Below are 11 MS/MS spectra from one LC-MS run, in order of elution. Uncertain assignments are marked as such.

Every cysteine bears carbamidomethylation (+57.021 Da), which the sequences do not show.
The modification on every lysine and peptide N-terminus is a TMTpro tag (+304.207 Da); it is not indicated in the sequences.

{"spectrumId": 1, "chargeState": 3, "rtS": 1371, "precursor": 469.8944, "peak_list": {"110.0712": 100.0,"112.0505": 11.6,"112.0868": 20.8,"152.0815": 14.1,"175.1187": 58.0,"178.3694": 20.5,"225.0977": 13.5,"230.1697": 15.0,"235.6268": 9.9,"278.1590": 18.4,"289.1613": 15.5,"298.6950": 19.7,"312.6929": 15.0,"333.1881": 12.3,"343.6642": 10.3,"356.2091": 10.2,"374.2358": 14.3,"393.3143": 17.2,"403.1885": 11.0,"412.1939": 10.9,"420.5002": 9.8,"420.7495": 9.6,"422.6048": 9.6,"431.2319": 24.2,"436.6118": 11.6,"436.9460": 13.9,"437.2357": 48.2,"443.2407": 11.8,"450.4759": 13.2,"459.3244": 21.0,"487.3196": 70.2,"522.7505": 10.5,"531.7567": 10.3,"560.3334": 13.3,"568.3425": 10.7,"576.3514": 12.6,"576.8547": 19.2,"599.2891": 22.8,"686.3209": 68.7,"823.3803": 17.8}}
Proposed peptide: S[Phospho]IHSEHSAR
Conf.: confident, 99%
Species: Mus musculus; Neutral mass: 1406.661 Da
Annotation: imm. H 110.0712 | b2-H3PO4 487.3196 | y6 686.3209 | y1 175.1187 | parent-H3PO4+++ 437.2357 | y5 599.2891 | imm. R-NH3 112.0868 | y7 823.3803 | b3-H3PO4++ 312.6929 | int. HS 225.0977 | y3 333.1881 | y7-H2O++ 403.1885 | y7++ 412.1939 | y6++ 343.6642 | b4-H3PO4++ 356.2091 | y4++ 235.6268

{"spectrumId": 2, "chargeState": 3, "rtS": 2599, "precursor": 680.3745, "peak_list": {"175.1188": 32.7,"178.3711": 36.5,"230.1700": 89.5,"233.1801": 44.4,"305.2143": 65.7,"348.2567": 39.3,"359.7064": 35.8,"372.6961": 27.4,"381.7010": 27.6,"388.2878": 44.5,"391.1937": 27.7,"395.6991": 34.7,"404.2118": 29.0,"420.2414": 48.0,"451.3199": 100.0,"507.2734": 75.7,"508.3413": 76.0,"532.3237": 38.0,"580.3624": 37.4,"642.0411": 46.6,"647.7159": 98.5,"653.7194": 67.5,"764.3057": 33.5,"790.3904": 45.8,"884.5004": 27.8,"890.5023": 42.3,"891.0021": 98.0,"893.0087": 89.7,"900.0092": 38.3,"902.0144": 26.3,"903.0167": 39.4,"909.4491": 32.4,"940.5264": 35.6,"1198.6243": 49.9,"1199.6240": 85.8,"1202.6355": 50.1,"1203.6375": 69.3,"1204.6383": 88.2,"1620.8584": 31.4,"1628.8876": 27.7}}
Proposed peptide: KGEGT[Phospho]QNQGK
Conf.: fairly confident, 90%
Species: Mus musculus; Neutral mass: 2038.102 Da
Annotation: y1 451.3199 | parent-H3PO4+++ 647.7159 | y9-H3PO4 1204.6383 | y2 508.3413 | cleaved tag 305.2143 | b5-H3PO4++ 532.3237

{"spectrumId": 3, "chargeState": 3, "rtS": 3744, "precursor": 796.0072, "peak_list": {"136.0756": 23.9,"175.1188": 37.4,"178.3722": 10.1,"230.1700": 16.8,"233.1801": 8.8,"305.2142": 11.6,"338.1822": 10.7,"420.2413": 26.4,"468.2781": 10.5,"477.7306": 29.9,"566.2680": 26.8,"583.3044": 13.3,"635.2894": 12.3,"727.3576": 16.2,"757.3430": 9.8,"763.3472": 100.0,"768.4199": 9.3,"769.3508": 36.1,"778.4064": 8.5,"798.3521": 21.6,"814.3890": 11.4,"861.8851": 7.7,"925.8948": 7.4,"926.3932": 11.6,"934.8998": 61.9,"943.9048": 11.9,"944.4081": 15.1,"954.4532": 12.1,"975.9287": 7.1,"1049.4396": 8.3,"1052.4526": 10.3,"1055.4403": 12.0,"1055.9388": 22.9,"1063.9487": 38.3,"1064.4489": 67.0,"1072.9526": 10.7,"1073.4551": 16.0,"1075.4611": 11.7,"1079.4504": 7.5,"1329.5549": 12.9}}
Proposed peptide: DYSGSQGGYDRYS[Phospho]GGNYR
Conf.: confident, 99%
Species: Mus musculus; Neutral mass: 2385.000 Da
Annotation: parent-H3PO4+++ 763.3472 | y17-H3PO4++ 934.8998 | y1 175.1188 | y8-H3PO4++ 477.7306 | y5 566.2680 | b1 420.2413 | imm. Y 136.0756 | y7-H3PO4 798.3521 | b4 727.3576 | b2 583.3044 | y6-H3PO4 635.2894 | y8-H3PO4 954.4532 | cleaved tag 305.2142 | b5 814.3890 | y2 338.1822 | b13-H3PO4++ 861.8851 | b16-H3PO4++ 975.9287

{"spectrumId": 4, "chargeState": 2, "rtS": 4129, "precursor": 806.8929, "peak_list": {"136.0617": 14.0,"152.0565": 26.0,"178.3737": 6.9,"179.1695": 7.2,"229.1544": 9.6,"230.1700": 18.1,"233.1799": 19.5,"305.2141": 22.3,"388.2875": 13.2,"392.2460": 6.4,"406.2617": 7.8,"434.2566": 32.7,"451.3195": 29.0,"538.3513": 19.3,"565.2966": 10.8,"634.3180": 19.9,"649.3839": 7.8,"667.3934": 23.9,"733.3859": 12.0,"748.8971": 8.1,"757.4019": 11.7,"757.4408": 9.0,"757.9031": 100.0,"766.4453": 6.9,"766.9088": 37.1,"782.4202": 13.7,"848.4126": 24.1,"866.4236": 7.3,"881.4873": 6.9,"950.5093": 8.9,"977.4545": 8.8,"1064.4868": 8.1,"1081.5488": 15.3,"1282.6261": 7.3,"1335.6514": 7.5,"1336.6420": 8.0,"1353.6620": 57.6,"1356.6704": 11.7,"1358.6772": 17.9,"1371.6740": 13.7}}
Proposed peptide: EMS[Phospho]VDESK
Conf.: confident, 99%
Species: Mus musculus; Neutral mass: 1611.771 Da
Annotation: parent-H3PO4++ 757.9031 | b1 434.2566 | y1 451.3195 | b5-H3PO4 848.4126 | y3 667.3934 | cleaved tag 305.2141 | b3-H3PO4 634.3180 | y2 538.3513 | y7-H3PO4 1081.5488 | y4 782.4202 | b4-H3PO4 733.3859 | b2 565.2966 | y6-H3PO4 950.5093 | b6-H3PO4 977.4545 | b7-H3PO4 1064.4868 | y3-H2O 649.3839 | a1 406.2617 | y5 881.4873

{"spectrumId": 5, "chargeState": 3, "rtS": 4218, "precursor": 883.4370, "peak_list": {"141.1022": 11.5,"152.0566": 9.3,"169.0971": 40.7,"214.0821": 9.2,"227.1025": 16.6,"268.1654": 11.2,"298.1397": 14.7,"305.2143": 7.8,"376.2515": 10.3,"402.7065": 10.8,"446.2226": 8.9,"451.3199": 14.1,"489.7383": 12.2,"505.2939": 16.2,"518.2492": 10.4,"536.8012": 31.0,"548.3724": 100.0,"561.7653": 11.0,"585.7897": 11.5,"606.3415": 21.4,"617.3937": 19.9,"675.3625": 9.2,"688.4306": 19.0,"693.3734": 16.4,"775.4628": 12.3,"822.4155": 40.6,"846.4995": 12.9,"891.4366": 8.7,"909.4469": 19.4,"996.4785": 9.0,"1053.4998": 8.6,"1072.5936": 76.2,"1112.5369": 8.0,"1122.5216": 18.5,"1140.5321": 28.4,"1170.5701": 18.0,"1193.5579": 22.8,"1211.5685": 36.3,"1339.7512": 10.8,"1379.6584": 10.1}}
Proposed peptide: AETSESSGSAPAVPEASAS[Phospho]PK
Conf.: confident, 99%
Species: Mus musculus; Neutral mass: 2647.289 Da
Annotation: y2 548.3724 | y8-H3PO4 1072.5936 | int. AP 169.0971 | b5 822.4155 | b10 1211.5685 | y8-H3PO4++ 536.8012 | b9 1140.5321 | b10-H2O 1193.5579 | b3 606.3415 | y3-H3PO4 617.3937 | b6 909.4469 | y4-H3PO4 688.4306 | b9-H2O 1122.5216 | y8 1170.5701 | int. PE 227.1025 | b4 693.3734 | b2 505.2939 | int. PEA 298.1397 | y1 451.3199 | y6-H3PO4 846.4995 | y5-H3PO4 775.4628 | int. AP-CO 141.1022 | y8++ 585.7897 | int. PAV 268.1654 | y11-H3PO4 1339.7512 | b1 376.2515 | b12 1379.6584 | b4-H2O 675.3625 | b7 996.4785 | b6-H2O 891.4366 | b8 1053.4998 | a9 1112.5369 | cleaved tag 305.2143

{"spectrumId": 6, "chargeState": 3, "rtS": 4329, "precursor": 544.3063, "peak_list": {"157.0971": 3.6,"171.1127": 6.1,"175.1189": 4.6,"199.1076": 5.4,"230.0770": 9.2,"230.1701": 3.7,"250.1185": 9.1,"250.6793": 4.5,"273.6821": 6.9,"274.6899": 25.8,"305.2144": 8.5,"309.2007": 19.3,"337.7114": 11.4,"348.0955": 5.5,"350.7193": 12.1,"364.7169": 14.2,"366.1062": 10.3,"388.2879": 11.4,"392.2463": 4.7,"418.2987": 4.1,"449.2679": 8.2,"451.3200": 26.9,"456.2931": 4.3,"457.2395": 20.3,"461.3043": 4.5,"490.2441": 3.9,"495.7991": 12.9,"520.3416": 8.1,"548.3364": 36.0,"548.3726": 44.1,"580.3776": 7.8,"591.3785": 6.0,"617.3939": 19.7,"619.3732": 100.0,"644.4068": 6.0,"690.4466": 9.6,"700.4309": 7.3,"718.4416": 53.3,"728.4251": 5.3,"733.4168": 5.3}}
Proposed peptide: SGVAVPTS[Phospho]PK
Conf.: confident, 98%
Species: Mus musculus; Neutral mass: 1629.897 Da
Annotation: b4 619.3732 | b5 718.4416 | y2 548.3726 | b3 548.3364 | y1 451.3200 | y2++ 274.6899 | y5++ 457.2395 | y3-H3PO4 617.3939 | y3-H3PO4++ 309.2007 | int. PTS[Phospho] 366.1062 | a5 690.4466 | cleaved tag 305.2144 | b2 449.2679 | a3 520.3416 | b5-H2O 700.4309 | int. VA 171.1127 | a4 591.3785 | int. PTS[Phospho]-H2O 348.0955 | int. PT 199.1076 | b1 392.2463 | int. GV 157.0971

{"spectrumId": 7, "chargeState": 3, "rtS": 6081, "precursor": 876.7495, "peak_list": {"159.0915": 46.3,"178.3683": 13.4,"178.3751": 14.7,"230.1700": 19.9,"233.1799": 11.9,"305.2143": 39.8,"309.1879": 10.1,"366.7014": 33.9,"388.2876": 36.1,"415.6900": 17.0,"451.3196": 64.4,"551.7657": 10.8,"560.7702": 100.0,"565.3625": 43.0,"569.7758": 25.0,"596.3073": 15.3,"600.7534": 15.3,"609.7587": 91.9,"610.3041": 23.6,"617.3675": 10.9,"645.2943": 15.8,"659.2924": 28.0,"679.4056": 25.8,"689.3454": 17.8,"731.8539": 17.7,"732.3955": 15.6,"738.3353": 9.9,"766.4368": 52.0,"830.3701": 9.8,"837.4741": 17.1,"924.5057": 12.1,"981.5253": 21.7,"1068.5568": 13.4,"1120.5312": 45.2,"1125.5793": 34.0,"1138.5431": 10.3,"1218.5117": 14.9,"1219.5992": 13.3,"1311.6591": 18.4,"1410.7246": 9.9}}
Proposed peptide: RS[Phospho]SDSWDVWGSGSASNNK
Conf.: tentative, 60%
Close rivals: RSS[Phospho]DSWDVWGSGSASNNK, tentative, 40%
Species: Mus musculus; Neutral mass: 2627.227 Da
Annotation (best match): b7-H3PO4++ 560.7702 | b7++ 609.7587 | y1 451.3196 | y4 766.4368 | imm. W 159.0915 | b7-H3PO4 1120.5312 | y2 565.3625 | cleaved tag 305.2143 | y9 1125.5793 | b4-H3PO4++ 366.7014 | b8++ 659.2924 | y3 679.4056 | b2-H2O 610.3041 | y7 981.5253 | y10 1311.6591 | b10-H3PO4++ 731.8539 | y5 837.4741 | b4++ 415.6900 | b4-H3PO4 732.3955 | b7-H2O++ 600.7534 | b7 1218.5117 | y8 1068.5568 | b8-H3PO4 1219.5992 | y6 924.5057 | b3-H3PO4 617.3675 | b3-H3PO4++ 309.1879 | y11 1410.7246 | b4 830.3701

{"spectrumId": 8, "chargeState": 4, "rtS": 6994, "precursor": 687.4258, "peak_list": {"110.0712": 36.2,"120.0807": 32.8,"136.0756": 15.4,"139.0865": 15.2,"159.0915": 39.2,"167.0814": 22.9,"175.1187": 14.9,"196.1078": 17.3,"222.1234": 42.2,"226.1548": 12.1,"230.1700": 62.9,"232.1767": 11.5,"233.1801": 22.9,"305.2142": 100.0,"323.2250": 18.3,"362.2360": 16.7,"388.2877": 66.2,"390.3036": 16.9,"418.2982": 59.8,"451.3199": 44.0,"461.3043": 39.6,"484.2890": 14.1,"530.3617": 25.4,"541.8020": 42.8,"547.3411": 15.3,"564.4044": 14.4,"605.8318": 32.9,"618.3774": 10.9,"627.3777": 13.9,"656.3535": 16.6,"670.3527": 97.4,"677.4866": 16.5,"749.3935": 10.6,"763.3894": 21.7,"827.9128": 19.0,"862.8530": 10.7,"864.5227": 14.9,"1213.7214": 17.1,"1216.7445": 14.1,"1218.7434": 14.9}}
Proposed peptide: LNKDNDTLKDLLK
Conf.: fairly confident, 90%
Species: Mus musculus; Neutral mass: 2745.674 Da
Annotation: cleaved tag 305.2142 | b1 418.2982 | y1 451.3199 | a1 390.3036 | y3 677.4866 | y2 564.4044

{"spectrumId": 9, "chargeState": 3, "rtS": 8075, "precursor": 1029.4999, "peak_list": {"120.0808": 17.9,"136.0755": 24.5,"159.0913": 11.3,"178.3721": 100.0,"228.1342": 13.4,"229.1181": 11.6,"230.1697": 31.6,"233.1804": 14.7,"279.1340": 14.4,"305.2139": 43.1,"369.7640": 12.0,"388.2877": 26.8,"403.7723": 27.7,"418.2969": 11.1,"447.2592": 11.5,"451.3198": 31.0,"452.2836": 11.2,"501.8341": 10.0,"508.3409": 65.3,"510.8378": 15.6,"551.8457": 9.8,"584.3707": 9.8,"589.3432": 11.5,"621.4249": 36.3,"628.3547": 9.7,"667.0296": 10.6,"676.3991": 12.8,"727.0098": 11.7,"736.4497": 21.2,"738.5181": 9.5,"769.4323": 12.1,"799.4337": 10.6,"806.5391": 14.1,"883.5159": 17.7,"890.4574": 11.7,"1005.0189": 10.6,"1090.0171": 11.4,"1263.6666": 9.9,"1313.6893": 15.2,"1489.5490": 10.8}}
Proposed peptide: KS[Phospho]PVFS[Phospho]DEDSDLDFDIGK
Conf.: tentative, 45%
Close rivals: KS[Phospho]PVFSDEDS[Phospho]DLDFDIGK, tentative, 40%; another sequence or form, doubtful, 15%
Species: Mus musculus; Neutral mass: 3085.478 Da
Annotation (best match): y2 508.3409 | cleaved tag 305.2139 | y3 621.4249 | y1 451.3198 | b2-H3PO4++ 403.7723 | y4 736.4497 | imm. F 120.0808 | y5 883.5159 | y9 1313.6893 | b2-H3PO4 806.5391 | b4-H3PO4++ 501.8341

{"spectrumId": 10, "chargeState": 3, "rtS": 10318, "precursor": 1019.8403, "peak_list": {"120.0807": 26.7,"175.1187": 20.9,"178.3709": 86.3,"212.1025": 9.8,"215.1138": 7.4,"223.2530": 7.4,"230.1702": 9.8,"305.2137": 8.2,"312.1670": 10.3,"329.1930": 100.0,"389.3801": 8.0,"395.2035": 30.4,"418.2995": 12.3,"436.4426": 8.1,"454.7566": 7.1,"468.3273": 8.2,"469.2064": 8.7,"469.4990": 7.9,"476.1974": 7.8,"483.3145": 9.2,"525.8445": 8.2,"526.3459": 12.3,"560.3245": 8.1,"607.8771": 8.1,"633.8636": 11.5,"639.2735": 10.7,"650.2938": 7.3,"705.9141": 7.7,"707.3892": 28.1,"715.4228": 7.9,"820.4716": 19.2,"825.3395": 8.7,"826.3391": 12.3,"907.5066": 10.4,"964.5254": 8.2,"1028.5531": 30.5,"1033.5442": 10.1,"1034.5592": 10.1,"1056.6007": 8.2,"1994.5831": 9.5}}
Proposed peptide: LSSDLSGS[Phospho]INDLNTLDPNLLFDPGR
Conf.: leaning, 75%
Close rivals: LSSDLSGSINDLNT[Phospho]LDPNLLFDPGR, doubtful, 15%
Species: Mus musculus; Neutral mass: 3056.499 Da
Annotation (best match): y3 329.1930 | y9 1028.5531 | b4 707.3892 | imm. F 120.0807 | y1 175.1187 | b5 820.4716 | b1 418.2995 | b6 907.5066 | y3-NH3 312.1670 | b8-H3PO4 1033.5442 | int. PN 212.1025 | cleaved tag 305.2137 | b7 964.5254 | y2-NH3 215.1138

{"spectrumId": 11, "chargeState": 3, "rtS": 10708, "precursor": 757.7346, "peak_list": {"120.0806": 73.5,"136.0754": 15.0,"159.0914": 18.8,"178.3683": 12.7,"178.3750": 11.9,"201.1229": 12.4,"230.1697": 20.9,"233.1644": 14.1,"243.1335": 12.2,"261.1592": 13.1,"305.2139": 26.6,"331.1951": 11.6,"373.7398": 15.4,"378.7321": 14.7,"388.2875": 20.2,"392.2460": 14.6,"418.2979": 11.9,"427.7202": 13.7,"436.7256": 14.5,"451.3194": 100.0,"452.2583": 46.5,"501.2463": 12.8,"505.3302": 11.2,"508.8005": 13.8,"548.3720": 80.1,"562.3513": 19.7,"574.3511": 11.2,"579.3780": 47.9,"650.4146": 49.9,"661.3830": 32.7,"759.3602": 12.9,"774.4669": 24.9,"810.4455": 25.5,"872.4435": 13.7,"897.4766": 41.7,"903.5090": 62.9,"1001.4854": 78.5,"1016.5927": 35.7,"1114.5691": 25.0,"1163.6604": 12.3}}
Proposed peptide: SLS[Phospho]SLELFLSCAQK
Conf.: fairly confident, 85%
Close rivals: SLSS[Phospho]LELFLSCAQK, doubtful, 10%
Species: Mus musculus; Neutral mass: 2270.182 Da
Annotation (best match): y1 451.3194 | b6 1001.4854 | imm. F 120.0806 | b6-H3PO4 903.5090 | y3 650.4146 | y2 579.3780 | y5 897.4766 | b7-H3PO4 1016.5927 | b4-H3PO4 661.3830 | cleaved tag 305.2139 | y4 810.4455 | b7 1114.5691 | b5-H3PO4 774.4669 | y2-NH3 562.3513 | b1 392.2460 | int. LF-CO 233.1644 | b5 872.4435 | int. LF 261.1592 | b4 759.3602 | int. SL 201.1229 | b8-H3PO4 1163.6604 | int. LE 243.1335 | b3-H3PO4 574.3511 | b2 505.3302

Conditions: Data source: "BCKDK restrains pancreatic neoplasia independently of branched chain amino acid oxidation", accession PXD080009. Taxon: Mus musculus. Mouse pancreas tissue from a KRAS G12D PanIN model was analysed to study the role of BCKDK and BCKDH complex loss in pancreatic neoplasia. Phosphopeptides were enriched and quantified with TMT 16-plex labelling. Pancreas ground under liquid nitrogen, lysed with SDC, S-trap tryptic digestion, TMTpro 16-plex labelling, Fe-NTA phosphopeptide enrichment, nanoLC Orbitrap Fusion Lumos with FAIMS, DDA hrMS2. Conditions of this sample: material: pancreas tissue; extract: phosphopeptide enrichment (Fe-NTA). Digestion enzyme: trypsin. Recorded with HCD fragmentation (instrument: Orbitrap Fusion Lumos).